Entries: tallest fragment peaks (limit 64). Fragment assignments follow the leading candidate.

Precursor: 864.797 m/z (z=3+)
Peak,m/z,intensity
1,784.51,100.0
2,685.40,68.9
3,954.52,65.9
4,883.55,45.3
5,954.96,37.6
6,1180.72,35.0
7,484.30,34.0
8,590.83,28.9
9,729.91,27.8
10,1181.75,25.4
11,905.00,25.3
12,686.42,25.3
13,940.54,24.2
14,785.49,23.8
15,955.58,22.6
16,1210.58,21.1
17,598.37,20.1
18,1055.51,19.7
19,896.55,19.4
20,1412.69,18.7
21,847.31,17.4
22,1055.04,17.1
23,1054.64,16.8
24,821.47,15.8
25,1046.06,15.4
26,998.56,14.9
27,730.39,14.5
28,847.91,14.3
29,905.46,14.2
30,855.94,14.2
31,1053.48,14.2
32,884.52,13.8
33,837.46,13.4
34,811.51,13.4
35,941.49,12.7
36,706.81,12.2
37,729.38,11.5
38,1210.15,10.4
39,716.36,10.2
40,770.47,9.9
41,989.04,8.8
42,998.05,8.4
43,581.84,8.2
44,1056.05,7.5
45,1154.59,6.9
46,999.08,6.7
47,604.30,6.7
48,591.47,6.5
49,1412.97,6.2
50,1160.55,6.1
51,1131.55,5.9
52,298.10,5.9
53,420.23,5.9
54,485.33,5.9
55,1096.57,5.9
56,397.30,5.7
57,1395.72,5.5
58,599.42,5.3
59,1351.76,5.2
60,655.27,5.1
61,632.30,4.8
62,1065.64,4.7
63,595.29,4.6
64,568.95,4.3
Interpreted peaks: [(484.30, "y4"), (685.40, "y6"), (784.51, "y7"), (883.55, "y8"), (1180.72, "y11"), (590.83, "y11(2+)"), (1351.76, "y13"), (1053.48, "b10"), (1154.59, "b11"), (1412.69, "b14"), (706.81, "b14(2+)"), (905.00, "b18(2+)"), (954.96, "b19(2+)"), (1055.51, "b21(2+)"), (1065.64, "y10-H2O"), (1395.72, "b14-NH3"), (1046.06, "b21-H2O(2+)"), (598.37, "y5 or b5"), (770.47, "b7 or y15(2+)"), (940.54, "b9 or y19(2+)"), (989.04, "b20-H2O(2+) or y20-H2O(2+)"), (998.05, "y20(2+) or b20(2+)"), (485.33, "y4 iso1"), (686.42, "y6 iso1"), (785.49, "y7 iso1"), (884.52, "y8 iso1"), (1181.75, "y11 iso1")]
Ranking:
#1 AYILHDGAVLTSGNPEAVVSNPLVR, probability 99%
Modified residues: none | Share of listed intensity explained: 58% | Backbone bonds with an ion: 8 of 24 | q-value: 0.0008 | Observed mass: 2591.369 Da | Residues whose order the peaks leave open: A1-L10, G13-N14, P15-A17, S20-N21, P22-R25

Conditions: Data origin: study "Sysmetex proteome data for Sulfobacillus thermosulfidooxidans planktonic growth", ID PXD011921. Part of a biomining project studying planktonic and biofilm cells of acidophilic bacteria during bioleaching of chalcopyrite, with single and mixed species cultures and different inoculation orders. This dataset covers the proteome of planktonic Sulfobacillus thermosulfidooxidans cells. Sample conditions: organism: Sulfobacillus thermosulfidooxidans; strain: DSM 9293; genome: GCF_900176145.1; material: planktonic cells. Peptides were produced with trypsin as the protease. The mass spectrometer used for acquisition was LTQ Orbitrap Elite. Expect fragment mass errors of up to 0.5 m/z.